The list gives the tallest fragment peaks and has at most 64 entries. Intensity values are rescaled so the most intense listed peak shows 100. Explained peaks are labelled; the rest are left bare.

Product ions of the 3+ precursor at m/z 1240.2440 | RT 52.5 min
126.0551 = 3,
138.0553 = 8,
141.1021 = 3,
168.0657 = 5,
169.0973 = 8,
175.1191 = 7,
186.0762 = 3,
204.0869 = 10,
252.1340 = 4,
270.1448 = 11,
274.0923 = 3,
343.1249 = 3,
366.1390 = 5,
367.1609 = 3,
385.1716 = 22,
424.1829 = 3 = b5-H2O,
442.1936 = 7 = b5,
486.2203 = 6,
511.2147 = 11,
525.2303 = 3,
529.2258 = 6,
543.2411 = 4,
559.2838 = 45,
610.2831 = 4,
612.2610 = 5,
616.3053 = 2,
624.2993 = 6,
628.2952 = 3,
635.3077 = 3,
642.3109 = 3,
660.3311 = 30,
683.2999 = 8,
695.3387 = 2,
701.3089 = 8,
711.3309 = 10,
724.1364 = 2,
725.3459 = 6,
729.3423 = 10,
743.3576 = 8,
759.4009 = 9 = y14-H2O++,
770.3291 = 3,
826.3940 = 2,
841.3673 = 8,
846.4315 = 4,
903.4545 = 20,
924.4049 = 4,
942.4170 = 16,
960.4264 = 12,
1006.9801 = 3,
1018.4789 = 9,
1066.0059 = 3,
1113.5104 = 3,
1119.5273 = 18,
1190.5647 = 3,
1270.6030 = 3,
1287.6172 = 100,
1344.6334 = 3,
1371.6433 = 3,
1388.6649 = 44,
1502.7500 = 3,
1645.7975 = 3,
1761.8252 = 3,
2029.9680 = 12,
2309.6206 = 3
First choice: EGSAPPEGDPAFSERHM(ox)AFPGGGSIPPEGNTTPHK(itraq4)
Estimated confidence: 45%
Could also be: EGSAPPEGDPAFSERHMAFP(ox)GGGSIPPEGNTTPHK(itraq4) (10%); (itraq4)-M(ox)HQAIMC(mmts)WASEAMYHGQFTSHPSVAGHLLK(itraq4) (5%)

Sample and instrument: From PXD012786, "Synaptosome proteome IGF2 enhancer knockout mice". The sample comes from Mus musculus. Conditions of this sample: strain: 129S1 background; material: striatal synaptosomes; itraq channels: wild type and Igf2 enhancer knockout striatum pools. The protease here was trypsin. Instrument used: Q Exactive.